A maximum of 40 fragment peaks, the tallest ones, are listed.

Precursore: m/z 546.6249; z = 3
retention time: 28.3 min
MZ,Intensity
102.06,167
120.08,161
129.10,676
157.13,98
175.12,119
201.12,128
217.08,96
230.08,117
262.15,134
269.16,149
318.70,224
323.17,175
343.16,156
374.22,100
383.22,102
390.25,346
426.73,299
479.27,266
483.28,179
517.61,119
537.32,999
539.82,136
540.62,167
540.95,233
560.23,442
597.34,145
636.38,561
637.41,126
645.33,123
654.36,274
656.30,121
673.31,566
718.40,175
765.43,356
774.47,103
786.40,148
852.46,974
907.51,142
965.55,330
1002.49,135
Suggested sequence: SDKNDILSEVFKSR [very high]
Modifications: none | Formula: C70H116N20O25 | Precursor mass error: +6.6 ppm | Matched intensity: 84% | Backbone bonds with an ion: 13 of 13 | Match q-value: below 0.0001 | Protein match: Anaerobic nitric oxide reductase flavorubredoxin (DEACI_1566, A0A8S0WYQ5) | Position in protein: 291-304 | Stretches of unproven order: none
Marked peaks: 102.06 immonium E, 120.08 immonium F, 175.12 y1, 201.12 LS internal, 217.08 SE internal, 230.08 ND internal, 262.15 y2, 269.16 y4 2+, 318.70 y5 2+, 343.16 NDI internal, 374.22 y6-H2O 2+, 383.22 y6 2+, 390.25 y3, 426.73 y7 2+, 479.27 y12 3+, 483.28 y8 2+, 517.61 y13 3+, 537.32 y4, 539.82 y9 2+, 540.62 parent-H2O 3+, 540.95 parent-NH3 3+, 560.23 b5, 597.34 y10 2+, 636.38 y5, 654.36 y11 2+, 656.30 b6-NH3, 673.31 b6, 718.40 y12 2+, 765.43 y6, 786.40 b7, 852.46 y7, 965.55 y8

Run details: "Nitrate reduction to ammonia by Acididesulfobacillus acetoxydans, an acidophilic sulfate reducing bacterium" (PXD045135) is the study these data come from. Sample origin: Acididesulfobacillus acetoxydans. Recorded for this sample: strain: DSM 29876; material: cells; medium: anoxic basal medium with glycerol and yeast extract; time: mid-exponential phase; treatment: sulfate as electron acceptor (20 mM sulfate). The sample was digested using trypsin. Instrument = Orbitrap Exploris 480; fragmentation = HCD.